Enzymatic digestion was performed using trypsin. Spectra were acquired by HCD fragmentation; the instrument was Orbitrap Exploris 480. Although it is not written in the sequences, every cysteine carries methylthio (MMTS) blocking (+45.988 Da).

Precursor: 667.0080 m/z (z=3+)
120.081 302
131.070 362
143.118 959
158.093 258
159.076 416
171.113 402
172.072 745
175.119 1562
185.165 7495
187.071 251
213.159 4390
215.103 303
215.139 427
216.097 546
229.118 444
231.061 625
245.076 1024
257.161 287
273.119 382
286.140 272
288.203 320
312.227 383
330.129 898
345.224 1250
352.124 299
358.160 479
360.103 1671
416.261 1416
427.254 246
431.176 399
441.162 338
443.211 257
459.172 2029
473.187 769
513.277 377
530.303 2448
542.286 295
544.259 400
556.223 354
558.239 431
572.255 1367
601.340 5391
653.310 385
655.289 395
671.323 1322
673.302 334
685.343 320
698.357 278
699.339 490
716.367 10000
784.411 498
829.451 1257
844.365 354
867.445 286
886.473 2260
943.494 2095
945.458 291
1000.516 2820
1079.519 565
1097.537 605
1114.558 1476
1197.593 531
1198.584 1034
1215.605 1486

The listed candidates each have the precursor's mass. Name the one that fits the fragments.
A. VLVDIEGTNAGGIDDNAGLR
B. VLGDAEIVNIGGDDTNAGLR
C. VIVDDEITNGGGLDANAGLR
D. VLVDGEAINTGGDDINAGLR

C, that is, VIVDDEITNGGGLDANAGLR. Counting the matched b and y ions gives 8 for A, 6 for B, 19 for C and 8 for D.

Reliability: 99%
Ions assigned: 716.367 -> y7+, 185.165 -> a2+, 601.340 -> y6+, 213.159 -> b2+, 1000.516 -> y11+, 530.303 -> y5+, 886.473 -> y9+, 943.494 -> y10+, 459.172 -> int VDDE, 360.103 -> int DDE, 175.119 -> y1+, 1215.605 -> y13+, 1114.558 -> y12+, 416.261 -> y4+, 671.323 -> b6+, 829.451 -> y8+, 345.224 -> y3+, 1198.584 -> y13-NH3+, 245.076 -> int DE, 143.118 -> int GL-CO, 330.129 -> int VDD, 473.187 -> int DDEI, 172.072 -> int NG, 231.061 -> int DD, 1097.537 -> y12-NH3+, 216.097 -> int TN, 1197.593 -> y13-H2O+, 784.411 -> b7+, 699.339 -> y7-NH3+, 358.160 -> int DEI, 229.118 -> int LD, 215.139 -> int IT, 159.076 -> int DA-CO, 171.113 -> int GL, 653.310 -> b6-H2O+, 312.227 -> b3+, 273.119 -> int TNG, 513.277 -> y5-NH3+, 288.203 -> y2+, 215.103 -> int VD, 542.286 -> b5+, 867.445 -> b8-H2O+, 698.357 -> y7-H2O+, 286.140 -> int GLD, 158.093 -> y1-NH3+, 443.211 -> int IVDD, 187.071 -> int DA, 427.254 -> b4+